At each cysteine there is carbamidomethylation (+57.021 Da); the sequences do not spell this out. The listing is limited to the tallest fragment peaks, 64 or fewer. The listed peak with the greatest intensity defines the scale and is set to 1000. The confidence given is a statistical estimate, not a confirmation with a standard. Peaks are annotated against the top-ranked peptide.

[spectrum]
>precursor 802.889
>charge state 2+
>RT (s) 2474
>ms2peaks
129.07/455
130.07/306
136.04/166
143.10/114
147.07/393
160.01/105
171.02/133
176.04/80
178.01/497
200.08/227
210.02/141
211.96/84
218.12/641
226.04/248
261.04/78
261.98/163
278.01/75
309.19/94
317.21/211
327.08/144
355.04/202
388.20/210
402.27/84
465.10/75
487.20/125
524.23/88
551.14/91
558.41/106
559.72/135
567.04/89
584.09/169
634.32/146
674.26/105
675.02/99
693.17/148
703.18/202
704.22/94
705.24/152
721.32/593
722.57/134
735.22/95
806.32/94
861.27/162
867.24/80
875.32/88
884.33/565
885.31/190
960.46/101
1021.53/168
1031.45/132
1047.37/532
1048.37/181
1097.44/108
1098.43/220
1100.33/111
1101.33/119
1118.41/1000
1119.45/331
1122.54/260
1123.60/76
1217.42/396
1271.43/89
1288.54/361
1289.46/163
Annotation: y1-H2O 129.07, Imm-Y 136.04, y1 147.07, y2-H2O 200.08, y2 218.12, y3 317.21, a3 327.08, b3 355.04, y4 388.20, b4-H2O 465.10, y5 487.20, b8 2+ 524.23, y6 558.41, b9 2+ 559.72, b5 584.09, y12 2+ 674.26, a6 693.17, b6-H2O 703.18, y7 or b6 721.32, b7-NH3 867.24, b7 or y8 884.33, y9 1021.53, b8 1047.37, b8 isotope 1048.37, b9-H2O 1100.33, b9-NH3 1101.33, b9 1118.41, b9 isotope 1119.45, y10 1122.54, y10 isotope 1123.60, b10 1217.42, b11-NH3 1271.43, b11 1288.54, b11 isotope 1289.46
First choice: (fo)-DNPQTHYYAVAVAK, probability 50%
Observed mass: 1603.763 Da

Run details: Proteins were proteolysed with trypsin. Precursor fragmentation: HCD. Fragments were measured at unit resolution, so match them within 0.5 m/z.